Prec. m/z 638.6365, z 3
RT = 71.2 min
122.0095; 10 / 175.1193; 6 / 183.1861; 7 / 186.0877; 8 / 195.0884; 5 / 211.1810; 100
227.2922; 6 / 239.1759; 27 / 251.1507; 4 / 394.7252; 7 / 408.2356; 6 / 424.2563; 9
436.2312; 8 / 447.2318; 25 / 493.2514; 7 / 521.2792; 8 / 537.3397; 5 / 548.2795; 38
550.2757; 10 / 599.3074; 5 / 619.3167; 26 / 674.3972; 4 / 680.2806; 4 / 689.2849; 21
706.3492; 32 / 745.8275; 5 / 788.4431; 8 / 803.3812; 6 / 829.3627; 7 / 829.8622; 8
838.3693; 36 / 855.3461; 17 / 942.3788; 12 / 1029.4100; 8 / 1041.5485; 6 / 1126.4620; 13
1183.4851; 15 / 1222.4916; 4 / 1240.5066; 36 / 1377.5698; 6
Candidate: [Delta:H(2)C(2)]-VLGQLHGGPSSC[Methylthio]SATGTNR
Estimated confidence: more likely than not
Measured neutral mass: 1912.888 Da
Marked peaks: a2+ = 211.1810, y5+ = 548.2795, y13+ = 1240.5066, y17++ = 838.3693, y7+ = 706.3492, b2+ = 239.1759, y6+ = 619.3167, y4+ = 447.2318, y14++ = 689.2849, y8+ = 855.3461, y12+ = 1183.4851, y11+ = 1126.4620, y9+ = 942.3788, b4+ = 424.2563, GQ internal = 186.0877, y10+ = 1029.4100, y17-NH3++ = 829.8622, GQLH internal = 436.2312, b11-H2O++ = 521.2792, b8+ = 788.4431, y17-H2O++ = 829.3627, b8++ = 394.7252, b11-H2O+ = 1041.5485, y14+ = 1377.5698, y1+ = 175.1193, y15++ = 745.8275, HG internal = 195.0884, b5+ = 537.3397, LH internal = 251.1507, b6+ = 674.3972, y14-H2O++ = 680.2806, y13-H2O+ = 1222.4916

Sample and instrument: This one is from Arabidopsis thaliana. Sample details: strain: Col-0; material: seedlings, 7-day-old; extract: streptavidin pull-down of biotinylated proteins, on-bead trypsin digest. Digested with trypsin. Spectra were recorded on Orbitrap Exploris 480 using HCD fragmentation.